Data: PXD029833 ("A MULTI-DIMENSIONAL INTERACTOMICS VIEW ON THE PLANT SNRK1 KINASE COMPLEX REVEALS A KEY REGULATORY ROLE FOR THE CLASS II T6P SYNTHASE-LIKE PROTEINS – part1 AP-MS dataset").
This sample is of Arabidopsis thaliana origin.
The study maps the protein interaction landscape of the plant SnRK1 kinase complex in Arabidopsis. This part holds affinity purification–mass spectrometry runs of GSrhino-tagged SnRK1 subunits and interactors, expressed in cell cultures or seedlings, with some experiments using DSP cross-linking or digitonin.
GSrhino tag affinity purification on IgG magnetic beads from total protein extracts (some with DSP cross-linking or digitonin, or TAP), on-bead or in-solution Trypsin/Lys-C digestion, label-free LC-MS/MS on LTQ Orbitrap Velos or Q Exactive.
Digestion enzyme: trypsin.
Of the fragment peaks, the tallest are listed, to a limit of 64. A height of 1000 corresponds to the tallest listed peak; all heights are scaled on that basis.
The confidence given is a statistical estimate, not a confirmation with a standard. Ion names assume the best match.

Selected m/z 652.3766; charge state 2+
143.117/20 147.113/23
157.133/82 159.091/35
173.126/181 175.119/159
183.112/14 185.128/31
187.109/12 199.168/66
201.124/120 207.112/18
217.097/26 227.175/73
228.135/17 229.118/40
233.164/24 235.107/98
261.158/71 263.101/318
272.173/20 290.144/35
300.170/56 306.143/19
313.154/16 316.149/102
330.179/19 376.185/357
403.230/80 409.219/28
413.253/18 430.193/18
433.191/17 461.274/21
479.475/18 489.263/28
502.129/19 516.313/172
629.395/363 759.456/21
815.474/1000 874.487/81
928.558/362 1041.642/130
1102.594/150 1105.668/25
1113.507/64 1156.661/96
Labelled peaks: 159.091 [W immonium], 175.119 [y1], 227.175 [internal-LL], 229.118 [internal-DL], 235.107 [a2], 263.101 [b2], 272.173 [internal-LW-CO], 290.144 [y2], 300.170 [internal-LW], 376.185 [b3], 403.230 [y3], 413.253 [internal-LLW], 516.313 [y4], 629.395 [y5], 815.474 [y6], 928.558 [y7], 1041.642 [y8], 1156.661 [y9]
Possible identities: {"FDLLWLILDR": 0.99}
Modified residues: none; Elemental formula: C64H98N14O15; Mass error: +3.9 ppm; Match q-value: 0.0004; Protein match: DNA replication licensing factor MCM7 (MCM7, P43299); Protein positions: 510-519; Species: Arabidopsis thaliana; Neutral mass: 1302.739 Da
Likely interfering peptide: SLDLDSIIAEVK, charge 2, m/z 651.86; its peaks: 147.113 [y1], 201.124 [b2], 316.149 [b3], 759.456 [y7], 874.487 [y8], 1102.594 [y10]